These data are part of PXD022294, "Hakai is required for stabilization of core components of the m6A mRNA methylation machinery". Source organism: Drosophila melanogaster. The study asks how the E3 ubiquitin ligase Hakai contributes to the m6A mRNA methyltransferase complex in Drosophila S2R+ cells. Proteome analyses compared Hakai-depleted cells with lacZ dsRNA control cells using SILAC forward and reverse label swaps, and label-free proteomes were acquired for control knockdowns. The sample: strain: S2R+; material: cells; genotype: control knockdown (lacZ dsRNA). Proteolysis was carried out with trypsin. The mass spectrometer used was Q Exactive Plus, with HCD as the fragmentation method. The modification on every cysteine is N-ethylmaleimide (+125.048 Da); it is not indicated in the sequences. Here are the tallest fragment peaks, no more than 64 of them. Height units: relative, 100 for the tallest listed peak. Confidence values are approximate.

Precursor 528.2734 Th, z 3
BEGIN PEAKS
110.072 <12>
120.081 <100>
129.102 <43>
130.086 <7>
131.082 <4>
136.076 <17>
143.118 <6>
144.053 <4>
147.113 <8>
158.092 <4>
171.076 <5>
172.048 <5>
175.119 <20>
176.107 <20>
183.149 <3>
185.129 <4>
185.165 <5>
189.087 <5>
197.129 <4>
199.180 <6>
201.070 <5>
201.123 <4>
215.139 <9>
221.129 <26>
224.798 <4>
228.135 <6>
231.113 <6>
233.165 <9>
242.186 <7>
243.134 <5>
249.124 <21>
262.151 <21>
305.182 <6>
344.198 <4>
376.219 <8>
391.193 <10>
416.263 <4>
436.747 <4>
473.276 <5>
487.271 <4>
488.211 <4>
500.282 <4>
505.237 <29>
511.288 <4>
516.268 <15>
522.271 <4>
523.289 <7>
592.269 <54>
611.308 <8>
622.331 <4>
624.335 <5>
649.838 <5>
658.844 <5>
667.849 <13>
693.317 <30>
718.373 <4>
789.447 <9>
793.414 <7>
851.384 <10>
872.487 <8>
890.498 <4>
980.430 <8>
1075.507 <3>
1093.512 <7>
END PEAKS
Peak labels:
mz,ion
120.08,imm. F
158.09,y1-17
171.08,int. TS-18
175.12,y1
189.09,int. TS
197.13,int. TL-18
215.14,int. TL
221.13,a2
231.11,b2-18
242.19,int. LK
243.13,int. LE
249.12,b2
262.15,y2
344.20,b3-18
391.19,y3
436.75,b8-18^2
473.28,b4-17
487.27,b9-18^2
488.21,y4-17
505.24,y4
522.27,p-18^3
592.27,y5
611.31,y11^2
658.84,y12-18^2
667.85,y12^2
693.32,y6
718.37,y13^2
789.45,b7
851.38,y8
872.49,b8-18
890.50,b8
980.43,y9
1075.51,y10-18
1093.51,y10
Call: FTLKLEGTTSNESR - 0.99
Formula: C67H111N19O25 | Theoretical neutral mass: 1581.7999 Da | Precursor error: -0.9 ppm | Explained intensity: 66% | Organism: Drosophila melanogaster